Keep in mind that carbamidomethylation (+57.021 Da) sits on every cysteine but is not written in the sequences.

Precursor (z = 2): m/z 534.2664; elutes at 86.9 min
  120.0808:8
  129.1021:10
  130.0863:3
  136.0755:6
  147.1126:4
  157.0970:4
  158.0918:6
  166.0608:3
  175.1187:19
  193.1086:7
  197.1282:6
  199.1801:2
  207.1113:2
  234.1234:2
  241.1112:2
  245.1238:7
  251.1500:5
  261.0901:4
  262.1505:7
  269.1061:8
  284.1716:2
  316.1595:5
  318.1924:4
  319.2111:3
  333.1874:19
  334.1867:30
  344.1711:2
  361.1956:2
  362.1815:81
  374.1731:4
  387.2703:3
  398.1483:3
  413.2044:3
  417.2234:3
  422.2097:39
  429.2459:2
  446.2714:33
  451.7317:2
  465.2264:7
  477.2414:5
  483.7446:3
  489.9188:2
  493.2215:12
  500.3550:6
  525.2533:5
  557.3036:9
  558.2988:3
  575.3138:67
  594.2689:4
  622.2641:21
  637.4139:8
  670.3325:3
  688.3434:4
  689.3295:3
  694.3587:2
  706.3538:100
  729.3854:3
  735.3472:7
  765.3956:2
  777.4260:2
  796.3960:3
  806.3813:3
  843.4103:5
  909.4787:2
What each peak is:
175.1187	y1
262.1505	y2
333.1874	y3
446.2714	y4
575.3138	y5
706.3538	y6
843.4103	y7
422.2097	y7++
362.1815	b3
493.2215	b4
622.2641	b5
735.3472	b6
806.3813	b7
158.0918	y1-NH3
245.1238	y2-NH3
316.1595	y3-NH3
429.2459	y4-NH3
557.3036	y5-H2O
688.3434	y6-H2O
689.3295	y6-NH3
413.2044	y7-H2O++
207.1113	b2-H2O
344.1711	b3-H2O
197.1282	a2
334.1867	a3
465.2264	a4
594.2689	a5
241.1112	int(HM-CO)
251.1500	int(LH)
261.0901	int(ME)
269.1061	int(HM)
374.1731	int(MEL)
398.1483	int(HME)
Matches: {"[Gln->pyro-Glu]-QLHMELASR": 0.99}
Formula: C45H74N14O14S; Theoretical neutral mass: 1066.5230 Da; Precursor mass error: -4.4 ppm; Share of listed intensity explained: 82%; Bond coverage: 7 of 8; From protein: DNA-directed RNA polymerase, mitochondrial (POLRMT, O00411); Position in protein: 403-411; Species: Homo sapiens; Neutral mass: 1066.518 Da

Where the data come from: Species of origin: Homo sapiens. enzyme=trypsin. Fragmentation = HCD.